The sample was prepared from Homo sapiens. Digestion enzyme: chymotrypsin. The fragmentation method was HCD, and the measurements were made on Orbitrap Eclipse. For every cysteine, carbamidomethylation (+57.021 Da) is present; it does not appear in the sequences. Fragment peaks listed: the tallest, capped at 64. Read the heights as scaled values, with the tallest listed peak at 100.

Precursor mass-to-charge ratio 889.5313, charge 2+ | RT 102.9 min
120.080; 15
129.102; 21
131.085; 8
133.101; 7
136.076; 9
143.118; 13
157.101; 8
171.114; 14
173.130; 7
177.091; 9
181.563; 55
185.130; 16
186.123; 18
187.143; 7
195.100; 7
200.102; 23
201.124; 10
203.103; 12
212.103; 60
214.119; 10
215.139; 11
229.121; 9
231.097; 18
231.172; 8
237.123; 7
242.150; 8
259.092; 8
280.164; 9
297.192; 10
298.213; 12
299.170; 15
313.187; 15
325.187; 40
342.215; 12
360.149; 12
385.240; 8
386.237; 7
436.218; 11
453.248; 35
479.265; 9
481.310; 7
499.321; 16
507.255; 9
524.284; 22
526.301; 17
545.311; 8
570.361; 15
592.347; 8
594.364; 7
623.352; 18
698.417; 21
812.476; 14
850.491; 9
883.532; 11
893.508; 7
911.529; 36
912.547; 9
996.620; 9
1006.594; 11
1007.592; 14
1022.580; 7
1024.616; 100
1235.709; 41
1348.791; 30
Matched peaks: b2+ 186.123; int GGV 214.119; y2+ 231.172; int QAV 299.170; int IAQ 313.187; int LPN 325.187; b4+ 386.237; int PNIQ 453.248; b5-H2O+ 481.310; b5+ 499.321; int PNIQA 524.284; b6+ 570.361; int PNIQAV 623.352; b7+ 698.417; a10+ 883.532; b10+ 911.529; a11+ 996.620; b11-H2O+ 1006.594; b11-NH3+ 1007.592; b11+ 1024.616; b13+ 1235.709; b14+ 1348.791
ID: GKVTIAQGGVLPNIQAVL
P(correct): 0.99
Error: +1.1 ppm
Share of listed intensity explained: 48%
Backbone bonds with an ion: 10 of 17
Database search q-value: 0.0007
Precursor neutral mass: 1777.048 Da
Residues the ladder does not order: G1-K2, V3-T4, G8-V10, P12-N13, Q15-A16, V17-L18